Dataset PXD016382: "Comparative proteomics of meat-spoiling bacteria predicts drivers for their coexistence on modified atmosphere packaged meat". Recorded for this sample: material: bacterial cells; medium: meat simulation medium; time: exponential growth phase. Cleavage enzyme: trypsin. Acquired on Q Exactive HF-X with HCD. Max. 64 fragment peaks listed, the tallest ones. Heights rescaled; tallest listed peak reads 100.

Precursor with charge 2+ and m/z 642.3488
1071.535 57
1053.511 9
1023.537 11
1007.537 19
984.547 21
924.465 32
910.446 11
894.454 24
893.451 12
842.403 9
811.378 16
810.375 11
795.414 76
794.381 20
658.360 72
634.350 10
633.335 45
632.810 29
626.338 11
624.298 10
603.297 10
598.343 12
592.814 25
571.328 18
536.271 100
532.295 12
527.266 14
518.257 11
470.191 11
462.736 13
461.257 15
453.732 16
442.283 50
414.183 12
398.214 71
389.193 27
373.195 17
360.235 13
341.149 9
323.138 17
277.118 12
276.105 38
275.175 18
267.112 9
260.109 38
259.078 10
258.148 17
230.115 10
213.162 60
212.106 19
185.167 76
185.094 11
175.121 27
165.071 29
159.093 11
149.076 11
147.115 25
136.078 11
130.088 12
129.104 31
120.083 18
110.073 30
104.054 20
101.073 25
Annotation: 175.121 [y1 +R] | 442.283 [y4 +PAV] | 571.328 [y5 +E] | 658.360 [y6 +S] | 795.414 [y7 +H] | 398.214 [y7^2] | 924.465 [y8 +E] | 462.736 [y8^2] | 1071.535 [y9 +F] | 536.271 [y9^2] | 592.814 [y10^2 +I] | 213.162 [b2 +VI] | 360.235 [b3 +F] | 626.338 [b5 +EH] | 453.732 [y8-H2O^2] | 527.266 [y9-H2O^2] | 185.167 [a2] | 598.343 [a5] | 267.112 [internal EH] | 414.183 [internal FEH] | 110.073 [imm. H] | 120.083 [imm. F]
Candidate peptides: {"VIFEHSEPAVR": "99%"}
Mods: none; Molecular formula: C58H90N16O17; Precursor mass error: +12.5 ppm; Share of listed intensity explained: 52%; Bonds covered: 8 of 10; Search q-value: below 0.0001; Measured neutral mass: 1282.683 Da